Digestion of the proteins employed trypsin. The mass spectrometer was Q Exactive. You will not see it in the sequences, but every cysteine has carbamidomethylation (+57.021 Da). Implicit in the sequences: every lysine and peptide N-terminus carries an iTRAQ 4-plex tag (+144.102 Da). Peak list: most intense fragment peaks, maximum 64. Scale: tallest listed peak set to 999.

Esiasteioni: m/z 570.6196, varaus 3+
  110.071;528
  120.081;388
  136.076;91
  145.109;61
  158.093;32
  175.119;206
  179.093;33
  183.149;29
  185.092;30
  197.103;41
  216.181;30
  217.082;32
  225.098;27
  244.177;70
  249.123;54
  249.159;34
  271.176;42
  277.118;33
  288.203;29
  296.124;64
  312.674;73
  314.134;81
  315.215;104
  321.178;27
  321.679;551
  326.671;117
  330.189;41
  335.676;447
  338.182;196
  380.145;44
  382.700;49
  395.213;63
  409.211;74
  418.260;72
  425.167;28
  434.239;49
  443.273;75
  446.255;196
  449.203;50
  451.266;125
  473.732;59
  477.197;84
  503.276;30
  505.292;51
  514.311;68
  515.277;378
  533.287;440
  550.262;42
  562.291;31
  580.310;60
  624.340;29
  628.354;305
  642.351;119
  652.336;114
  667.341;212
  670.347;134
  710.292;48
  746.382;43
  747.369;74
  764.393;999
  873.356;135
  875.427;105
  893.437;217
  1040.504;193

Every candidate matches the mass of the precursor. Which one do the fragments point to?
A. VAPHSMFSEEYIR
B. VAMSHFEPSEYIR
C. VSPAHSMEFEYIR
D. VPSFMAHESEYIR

Candidate B, VAMSHFEPSEYIR.

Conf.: almost certain
What each peak is: 110.071 -> Imm-H, 120.081 -> Imm-F, 136.076 -> Imm-Y, 145.109 -> intact tag, 158.093 -> y1-17, 175.119 -> y1, 185.092 -> internal PS, 197.103 -> internal SH-28, 216.181 -> a1, 217.082 -> internal SE, 225.098 -> internal SH, 244.177 -> b1, 249.123 -> internal FE-28, 271.176 -> y2-17, 277.118 -> internal FE, 288.203 -> y2, 296.124 -> internal EPS-18, 314.134 -> internal EPS, 315.215 -> b2, 326.671 -> b5-18^2+, 335.676 -> b5^2+, 380.145 -> internal SEY, 382.700 -> y6^2+, 409.211 -> b6^2+, 418.260 -> a3, 434.239 -> y3-17, 446.255 -> b3, 451.266 -> y3, 473.732 -> b7^2+, 477.197 -> internal PSEY, 505.292 -> a4, 515.277 -> b4-18, 533.287 -> b4, 580.310 -> y4, 642.351 -> a5, 652.336 -> b5-18, 667.341 -> y5, 670.347 -> b5, 746.382 -> y6-18, 747.369 -> y6-17, 764.393 -> y6, 875.427 -> y7-18, 893.437 -> y7, 1040.504 -> y8